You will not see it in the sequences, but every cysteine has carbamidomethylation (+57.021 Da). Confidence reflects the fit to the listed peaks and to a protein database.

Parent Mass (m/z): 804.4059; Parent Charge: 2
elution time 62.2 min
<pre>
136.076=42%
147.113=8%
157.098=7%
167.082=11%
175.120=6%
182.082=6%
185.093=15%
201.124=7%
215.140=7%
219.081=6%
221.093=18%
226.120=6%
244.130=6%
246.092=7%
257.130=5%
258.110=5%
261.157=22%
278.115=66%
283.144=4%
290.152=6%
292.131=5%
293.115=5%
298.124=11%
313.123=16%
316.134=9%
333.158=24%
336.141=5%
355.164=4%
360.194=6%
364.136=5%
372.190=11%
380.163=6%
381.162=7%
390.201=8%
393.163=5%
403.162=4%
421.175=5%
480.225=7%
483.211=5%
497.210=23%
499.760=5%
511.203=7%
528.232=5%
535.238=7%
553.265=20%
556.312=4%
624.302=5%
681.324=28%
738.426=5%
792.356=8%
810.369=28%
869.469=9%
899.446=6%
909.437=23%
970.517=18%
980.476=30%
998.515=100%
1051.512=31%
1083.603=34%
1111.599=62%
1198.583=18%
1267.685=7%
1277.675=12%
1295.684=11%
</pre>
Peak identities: 182.082 is y1; 313.123 is y2; 497.210 is y4; 738.426 is b7; 869.469 is b8; 998.515 is b9; 499.760 is b9(2+); 1111.599 is b10; 1295.684 is b12; 1277.675 is b12-18; 970.517 is a9; 1083.603 is a10; 1267.685 is a12; 283.144 is internal-PNA; 298.124 is internal-PSM-18; 316.134 is internal-PSM; 136.076 is imm(Y)
Sequences that fit: {"VLSRPNAMELPSMY": "probable"}
Mods: none | Formula: C70H114N18O21S2 | Calculated monoisotopic mass: 1606.7847 Da | Matched intensity: 41% | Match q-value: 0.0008 | Specificity: one end was not made by the enzyme

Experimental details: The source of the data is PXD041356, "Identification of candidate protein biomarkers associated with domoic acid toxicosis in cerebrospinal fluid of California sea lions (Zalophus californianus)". The sample under study is from Zalophus californianus. Sample conditions: material: cerebrospinal fluid; setting: stranded animals in rehabilitation, collected post-mortem. The peptides result from digestion with trypsin. Mass spectrometer used: Orbitrap Fusion Lumos.